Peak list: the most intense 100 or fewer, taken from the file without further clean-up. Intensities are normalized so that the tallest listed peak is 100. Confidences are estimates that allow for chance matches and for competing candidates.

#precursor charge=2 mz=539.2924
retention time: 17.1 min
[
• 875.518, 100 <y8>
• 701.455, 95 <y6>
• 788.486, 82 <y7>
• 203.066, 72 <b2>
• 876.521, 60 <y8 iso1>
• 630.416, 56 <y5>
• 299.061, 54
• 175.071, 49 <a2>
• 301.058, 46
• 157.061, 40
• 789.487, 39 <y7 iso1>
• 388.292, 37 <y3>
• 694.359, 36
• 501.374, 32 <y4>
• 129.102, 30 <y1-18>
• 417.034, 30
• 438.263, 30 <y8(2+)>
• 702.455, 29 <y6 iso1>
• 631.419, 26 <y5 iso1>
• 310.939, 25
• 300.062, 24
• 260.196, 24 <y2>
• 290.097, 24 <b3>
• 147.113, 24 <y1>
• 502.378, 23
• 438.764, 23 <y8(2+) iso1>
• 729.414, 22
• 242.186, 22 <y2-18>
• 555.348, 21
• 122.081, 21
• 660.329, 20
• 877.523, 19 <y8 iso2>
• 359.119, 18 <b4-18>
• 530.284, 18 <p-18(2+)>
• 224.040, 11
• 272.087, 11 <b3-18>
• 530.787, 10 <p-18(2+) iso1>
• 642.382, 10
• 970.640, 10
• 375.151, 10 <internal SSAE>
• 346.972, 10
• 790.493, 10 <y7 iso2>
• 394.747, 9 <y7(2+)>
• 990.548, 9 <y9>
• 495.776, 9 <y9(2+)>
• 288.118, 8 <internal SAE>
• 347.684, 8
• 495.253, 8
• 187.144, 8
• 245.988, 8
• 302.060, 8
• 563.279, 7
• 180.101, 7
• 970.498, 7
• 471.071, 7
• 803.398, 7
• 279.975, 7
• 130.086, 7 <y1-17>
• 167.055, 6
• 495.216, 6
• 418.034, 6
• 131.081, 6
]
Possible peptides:
  SDSSAELKLK - 0.99
PTMs: none
Calculated monoisotopic mass: 1076.5714 Da
Precursor error: -1.0 ppm
Share of listed intensity explained: 66%
Backbone bonds with an ion: 9 of 9
Protein's organism: Spironucleus salmonicida
Measured neutral mass: 1076.570 Da
Residues the ladder does not order: none

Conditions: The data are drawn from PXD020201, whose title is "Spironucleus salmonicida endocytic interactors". Derived from Spironucleus salmonicida. Experimental condition: extract: native anti-HA co-immunoprecipitation eluate. Cleavage enzyme: trypsin. Note that the instrument was Orbitrap Fusion Lumos.